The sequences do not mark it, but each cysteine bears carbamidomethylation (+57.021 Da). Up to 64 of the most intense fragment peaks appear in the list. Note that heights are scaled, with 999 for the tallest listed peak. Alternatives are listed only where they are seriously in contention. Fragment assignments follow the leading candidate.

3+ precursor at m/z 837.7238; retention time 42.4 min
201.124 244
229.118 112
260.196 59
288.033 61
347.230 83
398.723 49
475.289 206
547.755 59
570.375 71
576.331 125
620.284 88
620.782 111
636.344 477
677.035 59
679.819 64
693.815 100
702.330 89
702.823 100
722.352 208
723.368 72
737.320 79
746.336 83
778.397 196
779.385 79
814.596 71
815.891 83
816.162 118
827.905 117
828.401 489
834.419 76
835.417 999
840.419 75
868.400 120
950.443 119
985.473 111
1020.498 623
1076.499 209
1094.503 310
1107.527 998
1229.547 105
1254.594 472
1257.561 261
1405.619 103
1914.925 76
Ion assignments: 260.20 -> y2 +LK, 347.23 -> y3 +S, 475.29 -> y5 +GA, 576.33 -> y6 +T, 778.40 -> y8 +SD, 835.42 -> y9 +G, 1020.50 -> y11 +GQ, 1107.53 -> y12 +S, 1254.59 -> y13 +F, 722.35 -> b8, 779.39 -> b9 +G, 950.44 -> b12 +GGG, 1094.50 -> b14 +GS, 547.76 -> b14^2, 1257.56 -> b15 +Y, 702.82 -> b16^2 +F, 746.34 -> b17^2 +S, 201.12 -> y4-NH3^2, 1076.50 -> b14-H2O, 620.28 -> b15-H2O^2, 620.78 -> b15-NH3^2, 693.82 -> b16-H2O^2, 737.32 -> b17-H2O^2
Putative peptide: GARGPGPEGGGGGSYFSGQGSDTGASLK
How sure: probable, 90%
Modified residues: none; Chemical formula: C104H159N33O40; Bonds covered: 13 of 27; Taxon: Homo sapiens

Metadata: The analysed material came from Homo sapiens. Conditions of this sample: strain: U2OS; treatment: hydroxyurea; time: 2 h; extract: His10-SUMO-2 conjugate purification (denaturing). Ions fragmented via HCD.